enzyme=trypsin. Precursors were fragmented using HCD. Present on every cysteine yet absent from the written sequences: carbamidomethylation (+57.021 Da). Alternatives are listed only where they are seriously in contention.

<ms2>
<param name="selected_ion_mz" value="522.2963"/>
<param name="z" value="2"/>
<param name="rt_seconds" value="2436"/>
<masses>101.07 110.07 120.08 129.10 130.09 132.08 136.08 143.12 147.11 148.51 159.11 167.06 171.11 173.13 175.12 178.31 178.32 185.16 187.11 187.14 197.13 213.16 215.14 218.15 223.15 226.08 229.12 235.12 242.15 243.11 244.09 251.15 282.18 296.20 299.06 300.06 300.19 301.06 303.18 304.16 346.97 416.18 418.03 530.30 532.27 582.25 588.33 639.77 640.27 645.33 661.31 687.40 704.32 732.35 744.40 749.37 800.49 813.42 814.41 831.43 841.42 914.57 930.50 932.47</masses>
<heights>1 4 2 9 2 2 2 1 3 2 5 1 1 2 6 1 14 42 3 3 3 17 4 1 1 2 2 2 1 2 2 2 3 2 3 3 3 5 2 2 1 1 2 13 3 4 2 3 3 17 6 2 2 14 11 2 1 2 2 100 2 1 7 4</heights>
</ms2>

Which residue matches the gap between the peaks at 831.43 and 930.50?
Peak-to-peak difference 99.07; matches valine (V), residue mass 99.07.

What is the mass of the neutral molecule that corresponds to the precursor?
That works out to 1042.578 Da: (m/z − 1.00728) × 2.

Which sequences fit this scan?
LVSVDNIQR (0.99)

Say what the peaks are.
[(101.07, "imm Q"), (159.11, "int(VS-CO)"), (175.12, "y1+"), (185.16, "a2+"), (187.11, "int(VS)"), (213.16, "b2+"), (242.15, "int(IQ)"), (282.18, "b3-H2O+"), (300.19, "b3+"), (303.18, "y2+"), (416.18, "int(SVDN)"), (530.30, "y4+"), (645.33, "y5+"), (744.40, "y6+"), (813.42, "y7-H2O+"), (814.41, "y7-NH3+"), (831.43, "y7+"), (930.50, "y8+")]
Probably co-isolated: LTVAEVEER, charge 2, m/z 523.28; its peaks: b2+ 215.14, y2+ 304.16, y4+ 532.27, y5+ 661.31, y6+ 732.35, y8+ 932.47